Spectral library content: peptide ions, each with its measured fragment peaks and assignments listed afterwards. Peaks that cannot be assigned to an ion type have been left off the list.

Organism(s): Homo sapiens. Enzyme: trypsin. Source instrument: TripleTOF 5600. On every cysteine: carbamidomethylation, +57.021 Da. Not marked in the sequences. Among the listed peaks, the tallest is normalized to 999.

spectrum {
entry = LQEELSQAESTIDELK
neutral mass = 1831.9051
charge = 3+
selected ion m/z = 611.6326
1. 86.095 = 999 = immonium L/I
2. 101.070 = 280 = immonium Q
3. 242.150 = 290 = b2
4. 372.174 = 379 = int(EEL)
5. 500.236 = 465 = b4
6. 504.257 = 631 = y4
7. 617.344 = 421 = y5
8. 718.406 = 385 = y6
9. 805.430 = 571 = y7
10. 810.389 = 361 = b7-H2O
11. 934.469 = 526 = y8
12. 1005.490 = 463 = y9
13. 1011.465 = 305 = b9-NH3
}
Probability: 99%

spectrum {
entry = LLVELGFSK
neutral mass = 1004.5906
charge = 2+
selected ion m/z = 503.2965
1. 84.080 = 141 = immonium K-NH3
2. 86.094 = 597 = immonium L/I
3. 227.174 = 507 = b2
4. 234.144 = 165 = y2
5. 363.199 = 140 = y3-H2O
6. 438.238 = 213 = y4
7. 551.314 = 561 = y5
8. 662.338 = 211 = y6-H2O
9. 680.356 = 540 = y6
10. 761.416 = 123 = y7-H2O
11. 779.437 = 999 = y7
12. 892.518 = 285 = y8
}
Probability: 99%

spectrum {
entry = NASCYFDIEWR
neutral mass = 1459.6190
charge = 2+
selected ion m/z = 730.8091
1. 86.098 = 174 = immonium L/I
2. 120.082 = 152 = immonium F
3. 158.093 = 552 = a2
4. 175.118 = 176 = y1
5. 186.084 = 243 = b2
6. 255.109 = 131 = b3-H2O
7. 344.167 = 174 = y2-NH3
8. 361.196 = 640 = y2
9. 411.134 = 136 = int(SCY)
10. 603.329 = 265 = y4
11. 701.336 = 195 = y5-NH3
12. 718.353 = 308 = y5
13. 865.417 = 927 = y6
14. 1028.482 = 999 = y7
15. 1171.499 = 170 = y8-NH3
16. 1188.531 = 219 = y8
17. 1275.551 = 460 = y9
}
Probability: 99%